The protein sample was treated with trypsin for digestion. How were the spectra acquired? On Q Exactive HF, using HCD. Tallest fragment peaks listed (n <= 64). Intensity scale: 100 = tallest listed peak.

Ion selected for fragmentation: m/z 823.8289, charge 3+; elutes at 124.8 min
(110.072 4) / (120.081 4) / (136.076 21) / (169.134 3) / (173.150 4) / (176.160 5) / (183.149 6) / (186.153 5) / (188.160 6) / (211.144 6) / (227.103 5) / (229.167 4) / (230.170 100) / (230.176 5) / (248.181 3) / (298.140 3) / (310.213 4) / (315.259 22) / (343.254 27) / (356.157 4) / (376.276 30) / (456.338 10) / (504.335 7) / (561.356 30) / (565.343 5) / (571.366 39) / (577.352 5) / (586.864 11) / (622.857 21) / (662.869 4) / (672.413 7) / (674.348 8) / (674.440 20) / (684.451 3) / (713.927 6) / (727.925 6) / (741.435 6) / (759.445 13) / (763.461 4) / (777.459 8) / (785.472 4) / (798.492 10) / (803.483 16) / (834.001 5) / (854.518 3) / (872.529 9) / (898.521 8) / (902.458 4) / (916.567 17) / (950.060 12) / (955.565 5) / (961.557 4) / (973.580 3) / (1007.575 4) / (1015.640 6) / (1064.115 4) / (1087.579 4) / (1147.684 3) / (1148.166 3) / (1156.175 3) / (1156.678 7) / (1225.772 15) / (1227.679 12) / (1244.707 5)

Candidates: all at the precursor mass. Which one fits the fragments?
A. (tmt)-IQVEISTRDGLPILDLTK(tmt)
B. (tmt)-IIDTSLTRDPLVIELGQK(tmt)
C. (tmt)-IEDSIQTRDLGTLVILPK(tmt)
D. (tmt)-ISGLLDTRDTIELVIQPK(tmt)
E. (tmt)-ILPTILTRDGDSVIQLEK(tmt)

Option B: (tmt)-IIDTSLTRDPLVIELGQK(tmt). Ion types: b and y; matched: 5 for A, 25 for B, 4 for C, 3 for D and 5 for E.

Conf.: 99%
Identified fragments: {"183.149": "internal-PL-CO", "211.144": "internal-PL", "230.170": "cleaved tag", "310.213": "internal-PLV", "315.259": "a1", "343.254": "b1", "376.276": "y1", "456.338": "b2", "504.335": "y2", "561.356": "y3", "565.343": "b8^2", "571.366": "b3", "622.857": "b9^2", "662.869": "b10-NH3^2", "672.413": "b4", "674.440": "y4", "727.925": "b11^2", "741.435": "b5-H2O", "759.445": "b5", "777.459": "b12^2", "785.472": "y5-H2O", "803.483": "y5", "834.001": "b13^2", "854.518": "b6-H2O", "872.529": "b6", "898.521": "b14^2", "916.567": "y6", "950.060": "y15^2", "955.565": "b7-H2O", "973.580": "b7", "1007.575": "y16^2", "1015.640": "y7", "1064.115": "y17^2", "1225.772": "y9", "1227.679": "b9-NH3", "1244.707": "b9"}
Likely co-fragmented peptide: (tmt)-IIDINYYPVPEAC(cam)LSNK(tmt) [z=3] - y3 577.352, b4 684.451, b5 798.492, b6 961.557